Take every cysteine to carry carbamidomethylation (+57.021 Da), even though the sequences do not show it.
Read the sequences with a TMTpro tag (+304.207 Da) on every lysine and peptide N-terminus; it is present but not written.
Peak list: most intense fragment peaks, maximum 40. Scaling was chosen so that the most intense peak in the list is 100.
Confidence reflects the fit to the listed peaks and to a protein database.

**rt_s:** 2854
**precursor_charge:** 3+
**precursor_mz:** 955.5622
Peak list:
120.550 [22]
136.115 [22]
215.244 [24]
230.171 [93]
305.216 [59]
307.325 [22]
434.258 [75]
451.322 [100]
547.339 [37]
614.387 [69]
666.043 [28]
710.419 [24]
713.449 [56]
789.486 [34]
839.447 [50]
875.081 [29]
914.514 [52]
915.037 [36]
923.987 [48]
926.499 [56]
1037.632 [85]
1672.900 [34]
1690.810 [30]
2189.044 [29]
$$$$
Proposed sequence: ELYESILQKDPQVVYK
Certainty: probable
PTMs: only the fixed ones
Intensity explained: 52%
Cleavages seen: 7 of 15
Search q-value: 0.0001
Identified fragments: 305.216: tag ion, 434.258: b1, 451.322: y1, 547.339: b2, 614.387: y2, 713.449: y3, 839.447: b4, 914.514: b10 2+, 1037.632: y6

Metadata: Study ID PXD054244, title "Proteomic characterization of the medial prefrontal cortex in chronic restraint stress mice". Sample from Mus musculus. Conditions of this sample: material: medial prefrontal cortex. enzyme=trypsin. Recorded on Orbitrap Fusion Lumos.